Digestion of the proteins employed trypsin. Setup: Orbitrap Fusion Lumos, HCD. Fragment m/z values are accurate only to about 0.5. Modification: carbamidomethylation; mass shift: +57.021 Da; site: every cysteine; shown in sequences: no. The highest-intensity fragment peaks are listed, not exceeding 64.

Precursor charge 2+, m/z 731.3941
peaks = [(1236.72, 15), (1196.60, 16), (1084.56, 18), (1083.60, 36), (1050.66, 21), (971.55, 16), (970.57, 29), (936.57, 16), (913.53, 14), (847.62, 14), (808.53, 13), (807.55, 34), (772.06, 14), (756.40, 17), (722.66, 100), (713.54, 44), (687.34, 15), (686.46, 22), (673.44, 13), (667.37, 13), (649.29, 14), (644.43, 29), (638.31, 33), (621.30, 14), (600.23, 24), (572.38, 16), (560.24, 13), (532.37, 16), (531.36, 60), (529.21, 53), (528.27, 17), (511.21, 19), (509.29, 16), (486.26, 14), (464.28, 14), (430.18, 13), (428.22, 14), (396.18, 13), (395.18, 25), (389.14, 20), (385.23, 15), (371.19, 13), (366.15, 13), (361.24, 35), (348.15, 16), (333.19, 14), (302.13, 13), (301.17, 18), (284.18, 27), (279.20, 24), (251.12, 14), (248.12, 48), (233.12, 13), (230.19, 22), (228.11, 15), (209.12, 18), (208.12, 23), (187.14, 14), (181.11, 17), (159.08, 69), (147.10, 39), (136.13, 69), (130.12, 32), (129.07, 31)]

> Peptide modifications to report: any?
Negative.

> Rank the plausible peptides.
QPWNEYIGLLTK, probability 0.99

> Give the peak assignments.
147.10: y_1, 248.12: y_2, 361.24: y_3, 531.36: y_5, 644.43: y_6, 807.55: y_7, 936.57: y_8, 1050.66: y_9, 1236.72: y_10, 667.37: y_11(2+), 129.07: y_1-H2O, 130.12: y_1-NH3, 230.19: y_2-H2O, 208.12: b_2-H2O, 395.18: b_3-NH3, 509.29: b_4-NH3, 638.31: b_5-NH3, 1083.60: b_9-H2O, 1196.60: b_10-H2O, 722.66: precursor-H2O(2+), 136.13: Y immonium, 159.08: W immonium, 532.37: y_5 isotope, 808.53: y_7 isotope, 1084.56: b_9-H2O isotope

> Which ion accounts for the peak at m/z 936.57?
m/z 936.57 = y_8; the last 8 residues (EYIGLLTK), charge 1+.

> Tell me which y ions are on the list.
y1, y2, y3, y5, y6, y7, y8, y9, y10 and y11.